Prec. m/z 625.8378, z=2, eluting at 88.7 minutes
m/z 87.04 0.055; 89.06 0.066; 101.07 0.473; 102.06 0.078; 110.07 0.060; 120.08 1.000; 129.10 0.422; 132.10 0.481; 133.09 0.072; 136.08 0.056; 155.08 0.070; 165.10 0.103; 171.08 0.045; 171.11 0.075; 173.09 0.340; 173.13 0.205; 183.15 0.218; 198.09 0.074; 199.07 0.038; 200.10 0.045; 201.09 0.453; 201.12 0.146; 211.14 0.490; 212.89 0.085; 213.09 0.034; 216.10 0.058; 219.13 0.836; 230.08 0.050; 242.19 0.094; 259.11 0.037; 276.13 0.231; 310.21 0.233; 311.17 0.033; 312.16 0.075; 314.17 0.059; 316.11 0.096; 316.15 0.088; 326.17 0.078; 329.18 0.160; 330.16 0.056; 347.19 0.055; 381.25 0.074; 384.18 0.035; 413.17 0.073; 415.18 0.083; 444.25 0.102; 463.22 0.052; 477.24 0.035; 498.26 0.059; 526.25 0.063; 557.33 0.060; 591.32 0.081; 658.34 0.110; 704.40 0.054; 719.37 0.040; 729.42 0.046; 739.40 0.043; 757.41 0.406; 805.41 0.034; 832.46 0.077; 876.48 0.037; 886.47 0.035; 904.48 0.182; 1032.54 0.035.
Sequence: AELKTDVFQSL, probability 0.99
Modifications: none
Calculated mass: 1249.6554 Da
Intensity explained: 62%
Species: Homo sapiens
Order not shown by the fragments: A1-E2, K4-D6
Peaks accounted for:
101.07 imm Q
102.06 imm E
120.08 imm F
132.10 y1
173.09 a2
198.09 QS-H2O internal
201.09 b2
201.12 y2-H2O
216.10 QS internal
219.13 y2
242.19 LK internal
276.13 FQ internal
314.17 b3
316.15 TDV internal
329.18 y3-H2O
330.16 y3-NH3
347.19 y3
444.25 KTDV internal
463.22 TDVF internal
477.24 y4-NH3
658.34 b6
729.42 a7
739.40 b7-H2O
757.41 b7
876.48 a8
886.47 b8-H2O
904.48 b8
1032.54 b9

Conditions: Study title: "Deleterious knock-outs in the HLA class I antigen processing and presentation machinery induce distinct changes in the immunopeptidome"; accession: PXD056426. Species: Homo sapiens. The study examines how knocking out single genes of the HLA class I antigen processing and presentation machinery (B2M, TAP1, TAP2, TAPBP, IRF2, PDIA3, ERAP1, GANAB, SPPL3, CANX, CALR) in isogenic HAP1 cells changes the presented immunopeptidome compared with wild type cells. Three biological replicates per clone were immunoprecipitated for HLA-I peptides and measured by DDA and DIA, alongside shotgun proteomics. Sample conditions: strain: HAP1; material: cultured cells; extract: HLA class I immunopeptides (W6/32 immunoprecipitation). No protease digestion was performed before the peptides were measured. The instrument in this experiment was Q Exactive HF; ions were fragmented by HCD.